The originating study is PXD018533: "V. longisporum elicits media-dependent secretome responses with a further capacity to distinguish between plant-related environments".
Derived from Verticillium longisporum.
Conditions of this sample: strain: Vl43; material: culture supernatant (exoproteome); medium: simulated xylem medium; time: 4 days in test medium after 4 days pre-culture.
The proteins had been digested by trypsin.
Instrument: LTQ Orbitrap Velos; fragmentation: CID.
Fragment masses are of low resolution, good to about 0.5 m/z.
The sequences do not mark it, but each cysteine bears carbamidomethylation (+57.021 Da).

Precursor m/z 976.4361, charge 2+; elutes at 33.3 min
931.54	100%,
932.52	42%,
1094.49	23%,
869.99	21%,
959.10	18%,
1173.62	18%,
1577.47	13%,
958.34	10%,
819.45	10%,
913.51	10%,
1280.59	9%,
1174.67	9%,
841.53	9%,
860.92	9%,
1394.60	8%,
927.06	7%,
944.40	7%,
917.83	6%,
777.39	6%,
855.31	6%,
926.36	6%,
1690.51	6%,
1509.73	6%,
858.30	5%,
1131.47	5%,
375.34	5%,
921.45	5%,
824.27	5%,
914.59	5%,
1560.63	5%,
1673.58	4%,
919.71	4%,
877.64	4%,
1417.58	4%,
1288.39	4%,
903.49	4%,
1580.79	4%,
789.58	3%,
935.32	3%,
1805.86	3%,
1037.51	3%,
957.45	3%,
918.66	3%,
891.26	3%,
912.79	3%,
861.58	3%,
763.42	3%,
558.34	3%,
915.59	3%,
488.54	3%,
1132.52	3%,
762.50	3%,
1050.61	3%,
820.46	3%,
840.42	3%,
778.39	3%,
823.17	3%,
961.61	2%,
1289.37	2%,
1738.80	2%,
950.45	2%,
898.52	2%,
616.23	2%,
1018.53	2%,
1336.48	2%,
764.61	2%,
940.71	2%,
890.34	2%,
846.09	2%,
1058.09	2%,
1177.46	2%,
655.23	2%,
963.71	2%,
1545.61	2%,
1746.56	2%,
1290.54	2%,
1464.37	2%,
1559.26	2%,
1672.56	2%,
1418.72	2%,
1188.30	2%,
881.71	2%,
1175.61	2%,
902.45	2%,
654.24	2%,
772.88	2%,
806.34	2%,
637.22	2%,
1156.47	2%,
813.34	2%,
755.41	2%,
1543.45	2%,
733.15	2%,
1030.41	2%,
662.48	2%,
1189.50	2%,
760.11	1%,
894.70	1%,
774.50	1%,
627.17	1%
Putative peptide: NVGTADNWGCNM[Oxidation]QIIDK
How sure: confident, 99%
Formula: C80H126N24O29S2 | Precursor mass error: +0.6 ppm | Intensity explained: 25% | Backbone bonds with an ion: 12 of 16 | Measured neutral mass: 1950.858 Da | Order not shown by the fragments: N1-V2, C10-N11, Q13-I14, I15-D16
Assigned peaks: y3+ = 375.34; b6+ = 558.34; y5+ = 616.23; y6+ = 763.42; b8-H2O+ = 840.42; y14++ = 841.53; b8+ = 858.30; y15-H2O++ = 860.92; y15++ = 869.99; y8+ = 1037.51; y9+ = 1094.49; y10+ = 1280.59; b12+ = 1336.48; y11+ = 1394.60; y12+ = 1509.73; b14-NH3+ = 1560.63; b14+ = 1577.47; y13+ = 1580.79; b15-NH3+ = 1673.58; y15+ = 1738.80; b16+ = 1805.86